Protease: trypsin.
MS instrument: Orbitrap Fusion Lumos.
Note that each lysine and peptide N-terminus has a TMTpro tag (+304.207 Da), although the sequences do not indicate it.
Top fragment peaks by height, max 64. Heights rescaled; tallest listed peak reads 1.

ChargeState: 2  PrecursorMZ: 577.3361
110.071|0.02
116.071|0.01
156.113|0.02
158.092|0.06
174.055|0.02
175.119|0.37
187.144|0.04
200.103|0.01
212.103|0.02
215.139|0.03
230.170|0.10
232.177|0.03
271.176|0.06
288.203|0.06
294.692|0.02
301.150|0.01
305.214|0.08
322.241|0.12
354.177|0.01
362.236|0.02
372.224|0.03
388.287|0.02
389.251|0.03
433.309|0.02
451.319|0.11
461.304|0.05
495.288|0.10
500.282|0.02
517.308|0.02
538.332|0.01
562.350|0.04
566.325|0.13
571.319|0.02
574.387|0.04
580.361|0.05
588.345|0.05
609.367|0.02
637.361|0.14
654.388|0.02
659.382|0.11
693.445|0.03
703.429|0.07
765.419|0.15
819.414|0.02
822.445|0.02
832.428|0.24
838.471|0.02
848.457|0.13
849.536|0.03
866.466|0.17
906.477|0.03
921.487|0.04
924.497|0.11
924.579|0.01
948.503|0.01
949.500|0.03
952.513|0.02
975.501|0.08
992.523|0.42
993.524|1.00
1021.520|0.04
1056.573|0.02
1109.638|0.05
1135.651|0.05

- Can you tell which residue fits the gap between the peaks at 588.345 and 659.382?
  A difference of 71.037 is observed; it matches alanine (A), residue mass 71.037.

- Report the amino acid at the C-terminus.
  R, that is, arginine.

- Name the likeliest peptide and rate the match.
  {"W[Trp->Kynurenin]AAQTIR": 0.90}

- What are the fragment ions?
  158.09 -> y1-NH3, 175.12 -> y1, 271.18 -> y2-NH3, 288.20 -> y2, 301.15 -> int. AQT, 305.21 -> cleaved tag, 372.22 -> y3-NH3, 389.25 -> y3, 495.29 -> b1, 500.28 -> y4-NH3, 517.31 -> y4, 538.33 -> a2, 566.33 -> b2, 571.32 -> y5-NH3, 588.35 -> y5, 609.37 -> a3, 637.36 -> b3, 659.38 -> y6, 765.42 -> b4, 838.47 -> a5, 848.46 -> b5-H2O, 866.47 -> b5

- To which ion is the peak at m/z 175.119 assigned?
  The ion y1 accounts for m/z 175.119: the last residue (R), charge 1+.

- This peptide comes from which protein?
  Unconventional myosin-Ic (Myo1c, Q9WTI7), residues 782 to 788.